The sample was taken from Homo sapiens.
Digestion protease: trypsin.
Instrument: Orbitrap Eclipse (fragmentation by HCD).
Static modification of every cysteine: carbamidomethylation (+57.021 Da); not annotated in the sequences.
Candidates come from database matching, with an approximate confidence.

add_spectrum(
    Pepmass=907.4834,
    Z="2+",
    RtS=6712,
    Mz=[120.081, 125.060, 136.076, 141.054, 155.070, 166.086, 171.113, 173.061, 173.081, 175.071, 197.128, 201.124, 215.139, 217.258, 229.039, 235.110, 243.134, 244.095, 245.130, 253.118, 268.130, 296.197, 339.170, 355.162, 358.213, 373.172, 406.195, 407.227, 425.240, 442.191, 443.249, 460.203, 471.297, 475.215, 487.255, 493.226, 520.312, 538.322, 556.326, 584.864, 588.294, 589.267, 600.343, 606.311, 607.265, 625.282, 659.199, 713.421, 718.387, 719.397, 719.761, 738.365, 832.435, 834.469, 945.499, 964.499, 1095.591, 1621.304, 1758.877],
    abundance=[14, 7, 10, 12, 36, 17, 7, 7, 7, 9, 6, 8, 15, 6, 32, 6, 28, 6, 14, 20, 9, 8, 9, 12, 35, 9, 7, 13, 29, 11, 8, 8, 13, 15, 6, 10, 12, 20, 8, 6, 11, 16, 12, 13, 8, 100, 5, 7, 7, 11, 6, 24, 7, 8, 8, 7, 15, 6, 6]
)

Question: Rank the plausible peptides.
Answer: ELISLYPFLLPTSSSF (99%)

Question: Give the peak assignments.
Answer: 166.086 -> y1; 253.118 -> y2; 625.282 -> y6; 738.365 -> y7; 243.134 -> b2; 443.249 -> b4; 719.397 -> b6; 235.110 -> y2-H2O; 425.240 -> b4-H2O; 538.322 -> b5-H2O; 945.499 -> b8-H2O; 215.139 -> a2; 175.071 -> int(SS); 201.124 -> int(IS); 245.130 -> int(PF); 358.213 -> int(PFL); 373.172 -> int(PTSS); 460.203 -> int(PTSSS); 471.297 -> int(PFLL); 120.081 -> imm(F); 136.076 -> imm(Y)

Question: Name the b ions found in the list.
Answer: b2, b4 and b6.

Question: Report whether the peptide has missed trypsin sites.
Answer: No missed sites.